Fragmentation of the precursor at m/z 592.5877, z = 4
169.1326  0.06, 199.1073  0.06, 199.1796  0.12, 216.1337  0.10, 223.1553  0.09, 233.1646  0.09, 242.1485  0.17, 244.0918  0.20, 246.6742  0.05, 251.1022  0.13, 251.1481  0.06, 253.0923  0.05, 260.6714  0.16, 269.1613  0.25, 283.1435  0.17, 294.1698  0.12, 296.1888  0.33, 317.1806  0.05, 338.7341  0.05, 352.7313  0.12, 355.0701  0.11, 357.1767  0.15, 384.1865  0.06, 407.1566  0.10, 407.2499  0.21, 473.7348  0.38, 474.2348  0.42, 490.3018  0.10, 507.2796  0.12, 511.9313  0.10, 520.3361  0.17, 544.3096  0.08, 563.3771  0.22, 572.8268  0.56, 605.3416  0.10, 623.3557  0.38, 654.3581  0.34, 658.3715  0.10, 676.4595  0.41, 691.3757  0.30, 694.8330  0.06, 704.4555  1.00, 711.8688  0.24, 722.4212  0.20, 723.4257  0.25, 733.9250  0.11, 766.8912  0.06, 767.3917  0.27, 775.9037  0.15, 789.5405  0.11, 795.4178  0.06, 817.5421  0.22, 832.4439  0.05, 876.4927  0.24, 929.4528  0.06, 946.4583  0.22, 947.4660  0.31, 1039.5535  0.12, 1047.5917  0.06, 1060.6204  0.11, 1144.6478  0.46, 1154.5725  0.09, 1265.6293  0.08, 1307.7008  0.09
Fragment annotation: {"269.16": "y2 +HL", "384.19": "y3 +D", "691.38": "y6 +PPI", "1047.59": "y9 +SLR", "1144.65": "y10 +P", "572.83": "y10++", "1307.70": "y11 +Y", "654.36": "y11++", "711.87": "y12++ +D", "775.90": "y13++ +Q", "832.44": "y14++ +L", "294.17": "b2 +RH", "407.25": "b3 +I", "520.34": "b4 +L", "260.67": "b4++", "296.19": "b5++ +A", "704.46": "b6 +I", "352.73": "b6++", "817.54": "b7 +L", "1060.62": "b9 +QD", "251.15": "y2-H2O", "766.89": "y13-H2O++", "767.39": "y13-NH3++", "676.46": "a6", "789.54": "a7", "242.15": "int. LQ", "244.09": "int. QD", "253.09": "int. DH", "357.18": "int. LQD", "407.16": "int. QDY"}
Rank 1: RHILAILQDYPSLRPPIDHL
Estimated probability: 99%
Formula: C109H175N31O28
Precursor error: -0.2 ppm
Matched intensity: 57%
Bond coverage: 13 of 19
From protein: NADPH--cytochrome P450 reductase (Por, P37040)
Species: Mus musculus
Termini: one end was not made by the enzyme
Residues the ladder does not order: R1-H2, S12-R14, P15-I17, H19-L20

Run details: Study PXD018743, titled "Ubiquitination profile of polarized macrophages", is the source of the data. The sample originates from Mus musculus. The sample: material: macrophages; treatment: interleukin-4; extract: K-ε-GG ubiquitin remnant peptide enrichment. The digestion used trypsin. Instrument used: Q Exactive. Fragmentation used: HCD.